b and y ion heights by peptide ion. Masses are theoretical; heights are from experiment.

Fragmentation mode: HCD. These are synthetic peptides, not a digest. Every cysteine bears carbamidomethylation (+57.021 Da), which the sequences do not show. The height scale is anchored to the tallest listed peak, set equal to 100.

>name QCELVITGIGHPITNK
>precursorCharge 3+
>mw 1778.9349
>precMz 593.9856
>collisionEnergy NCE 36
mass=147.113;height=18 y1
mass=261.156;height=13 y2
mass=286.674;height=2 y5^2
mass=289.096;height=10 b2
mass=355.203;height=8 y6^2
mass=362.203;height=25 y3
mass=383.714;height=5 y7^2
mass=418.139;height=6 b3
mass=440.256;height=5 y8^2
mass=468.767;height=10 y9^2
mass=475.287;height=6 y4
mass=519.291;height=22 y10^2
mass=531.223;height=6 b4
mass=572.340;height=100 y5
mass=575.833;height=10 y11^2
mass=630.292;height=6 b5
mass=709.399;height=7 y6
mass=766.421;height=33 y7
mass=879.505;height=6 y8
mass=936.526;height=27 y9
mass=1037.574;height=35 y10
mass=1150.658;height=9 y11
$$$$

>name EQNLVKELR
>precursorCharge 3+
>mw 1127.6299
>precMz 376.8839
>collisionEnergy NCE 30
mass=175.119;height=24 y1
mass=258.108;height=2 b2
mass=273.174;height=32 y4^2
mass=288.203;height=71 y2
mass=322.708;height=28 y5^2
mass=372.151;height=3 b3
mass=379.250;height=18 y6^2
mass=417.246;height=89 y3
mass=436.272;height=16 y7^2
mass=545.341;height=100 y4
mass=644.409;height=39 y5
mass=757.493;height=6 y6
$$$$

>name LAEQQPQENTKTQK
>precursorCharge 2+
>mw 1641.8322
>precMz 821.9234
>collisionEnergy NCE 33
mass=147.113;height=4 y1
mass=185.128;height=16 b2
mass=275.171;height=4 y2
mass=314.171;height=10 b3
mass=376.219;height=11 y3
mass=442.230;height=16 b4
mass=504.314;height=6 y4
mass=537.283;height=9 y9^2
mass=570.288;height=13 b5
mass=605.362;height=5 y5
mass=665.341;height=2 y11^2
mass=719.405;height=7 y6
mass=729.863;height=6 y12^2
mass=765.381;height=4 y13^2
mass=795.400;height=2 b7
mass=848.447;height=9 y7
mass=976.506;height=3 y8
mass=1073.559;height=100 y9
mass=1201.617;height=5 y10
$$$$

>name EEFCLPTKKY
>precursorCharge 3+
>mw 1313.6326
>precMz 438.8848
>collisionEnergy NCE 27
mass=182.081;height=41 y1
mass=259.092;height=3 b2
mass=270.163;height=1 y4^2
mass=310.176;height=10 y2
mass=318.689;height=34 y5^2
mass=375.231;height=33 y6^2
mass=438.271;height=9 y3
mass=455.247;height=72 y7^2
mass=528.781;height=100 y8^2
mass=539.319;height=6 y4
mass=567.287;height=2 b9^2
mass=593.302;height=6 y9^2
mass=636.372;height=70 y5
mass=749.456;height=15 y6
mass=909.486;height=3 y7
$$$$

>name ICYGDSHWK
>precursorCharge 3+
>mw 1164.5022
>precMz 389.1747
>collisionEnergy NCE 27
mass=147.113;height=12 y1
mass=235.629;height=5 y3^2
mass=274.122;height=16 b2
mass=279.145;height=18 y4^2
mass=333.192;height=32 y2
mass=336.659;height=3 y5^2
mass=365.169;height=13 y6^2
mass=446.701;height=29 y7^2
mass=470.251;height=9 y3
mass=526.716;height=34 y8^2
mass=557.283;height=25 y4
mass=672.310;height=14 y5
mass=729.331;height=100 y6
mass=892.395;height=15 y7
$$$$